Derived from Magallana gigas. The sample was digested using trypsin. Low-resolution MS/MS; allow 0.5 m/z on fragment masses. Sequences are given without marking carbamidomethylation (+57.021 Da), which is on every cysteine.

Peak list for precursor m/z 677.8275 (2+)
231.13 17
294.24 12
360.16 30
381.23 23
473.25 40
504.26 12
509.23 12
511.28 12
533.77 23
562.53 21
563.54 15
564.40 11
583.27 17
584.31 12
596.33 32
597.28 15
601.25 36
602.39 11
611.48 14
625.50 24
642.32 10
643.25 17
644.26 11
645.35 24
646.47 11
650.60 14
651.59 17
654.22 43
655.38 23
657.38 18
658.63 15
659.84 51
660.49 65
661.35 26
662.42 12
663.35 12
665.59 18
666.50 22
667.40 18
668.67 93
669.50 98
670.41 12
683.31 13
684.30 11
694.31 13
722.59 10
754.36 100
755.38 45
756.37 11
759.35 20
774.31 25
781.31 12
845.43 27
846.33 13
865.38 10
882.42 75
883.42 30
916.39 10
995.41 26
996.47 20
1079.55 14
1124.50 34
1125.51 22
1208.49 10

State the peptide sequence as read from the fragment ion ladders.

The precursor sits at m/z 677.8275 with charge 2+, so the neutral mass is 1353.640 Da.

y ladder as read from the C-terminus, with water plus a proton (19.018) as the base:
y2 294.24: +275.22 = a gap consistent with C(+57.02) + D, or F + K/Q, or K/Q + M(+15.99)
y3 381.23: +86.99 = S
y4 509.23: +128.00 = K/Q
y5 596.33: +87.10 = S
y6 683.31: +86.98 = S
y7 754.36: +71.05 = A
y8 882.42: +128.06 = K/Q
y9 995.41: +112.99 = L/I
y10 1124.50: +129.09 = E
From the last y ion to the whole peptide (MH+): 230.15 = a gap consistent with D + D, or E + T, or M + V

Starting from a proton (1.007), the b series reads from the N-terminus:
b2 231.13: +230.12 = a gap consistent with D + D, or E + T, or M + V
b3 360.16: +129.03 = E
b4 473.25: +113.09 = L/I
b5 601.25: +128.00 = K/Q
b7 759.35: +158.10 = a gap consistent with A + S, or G + T
b 1208.49: +449.14 = a gap, left open
From the last b ion to the whole peptide (MH+ - H2O): 128.15 = K/Q

Between the cleavages of b 1208.49 and y 294.24, by the precursor mass: 147.08 = F

Together the steps give (230.12 Da)EL(K/Q)ASS(K/Q)SF(K/Q), with each open stretch written as its mass. L is written for L/I.

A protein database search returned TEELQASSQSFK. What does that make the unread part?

- TE: calculated 230.090, observed 230.12
Peptide mass: 1353.641 Da (calculated).

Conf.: confident
Peaks accounted for:
- 294.24: y2
- 381.23: y3
- 509.23: y4
- 596.33: y5
- 683.31: y6
- 754.36: y7
- 882.42: y8
- 995.41: y9
- 1124.50: y10
- 231.13: b2
- 360.16: b3
- 473.25: b4
- 601.25: b5
- 759.35: b7
- 1208.49: b11
- 865.38: y8-NH3
- 583.27: b5-H2O
- 654.22: b6-H2O
- 668.67: prec-H2O++
- 597.28: y5 isotope
- 602.39: b5 isotope
- 655.38: b6-H2O isotope
- 755.38: y7 isotope
- 883.42: y8 isotope
- 996.47: y9 isotope
- 1125.51: y10 isotope